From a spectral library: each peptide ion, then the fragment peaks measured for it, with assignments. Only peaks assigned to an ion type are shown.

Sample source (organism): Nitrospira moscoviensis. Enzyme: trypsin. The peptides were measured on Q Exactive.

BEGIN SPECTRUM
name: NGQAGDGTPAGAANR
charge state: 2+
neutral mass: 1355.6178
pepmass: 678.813
#MZ	Abund	Ion
656.344	999	y7
986.460	569	y11
814.414	568	y9
1057.490	510	y12
101.071	503	imm. Q
300.128	436	b3
175.118	383	y1
283.101	339	b3-NH3
172.071	255	b2
371.166	166	b4
488.251	160	y5
256.127	132	int(GTP)
929.427	118	y10
186.087	110	int(GQ)
584.773	100	y13-NH3²⁺
639.321	99	y7-NH3
360.197	91	y3
END SPECTRUM
Certainty: near certain